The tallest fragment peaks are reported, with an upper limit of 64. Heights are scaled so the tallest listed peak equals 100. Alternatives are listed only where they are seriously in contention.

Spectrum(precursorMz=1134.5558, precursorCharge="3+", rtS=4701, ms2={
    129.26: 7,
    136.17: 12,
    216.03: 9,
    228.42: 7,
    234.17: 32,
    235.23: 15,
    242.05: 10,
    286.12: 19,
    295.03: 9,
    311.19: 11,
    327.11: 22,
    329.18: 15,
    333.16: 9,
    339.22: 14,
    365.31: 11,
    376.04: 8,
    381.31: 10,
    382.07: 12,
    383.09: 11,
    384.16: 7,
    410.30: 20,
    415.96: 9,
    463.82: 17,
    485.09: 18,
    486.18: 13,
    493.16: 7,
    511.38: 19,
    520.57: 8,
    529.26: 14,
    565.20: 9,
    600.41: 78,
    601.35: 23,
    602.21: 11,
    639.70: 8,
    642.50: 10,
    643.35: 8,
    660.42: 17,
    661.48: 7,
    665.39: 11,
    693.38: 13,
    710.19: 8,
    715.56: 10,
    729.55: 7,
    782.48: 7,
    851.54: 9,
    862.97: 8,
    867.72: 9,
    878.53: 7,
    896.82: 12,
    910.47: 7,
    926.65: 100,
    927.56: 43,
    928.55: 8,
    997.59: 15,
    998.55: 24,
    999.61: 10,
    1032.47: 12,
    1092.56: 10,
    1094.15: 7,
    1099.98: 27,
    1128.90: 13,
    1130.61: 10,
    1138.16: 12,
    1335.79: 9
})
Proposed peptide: IQSVTISGQDVSGTYVGGGNFSSYAPNDPGLVSK - strong, 90%
Modified residues: none
Calculated monoisotopic mass: 3400.6423 Da
Error: +1.0 ppm
Explained intensity: 48%
Precursor neutral mass: 3400.646 Da
Assigned peaks:
234.17 y2
333.16 y3
600.41 y6
715.56 y7
926.65 y9
463.82 y9++
997.59 y10
1094.15 y22++
242.05 b2
329.18 b3
529.26 b5
642.50 b6
729.55 b7
129.26 y1-H2O
311.19 b3-H2O
410.30 b4-H2O
511.38 b5-H2O
136.17 Y immonium
601.35 y6 13C
927.56 y9 13C

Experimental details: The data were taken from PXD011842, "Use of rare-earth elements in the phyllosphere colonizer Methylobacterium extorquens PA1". Species: Methylorubrum extorquens PA1. Conditions of this sample: strain: PA1; material: bacterial cells. Proteins were proteolysed with trypsin. MS/MS on Orbitrap Fusion, fragmentation by HCD. MS2 resolution: low (0.5 m/z tolerance).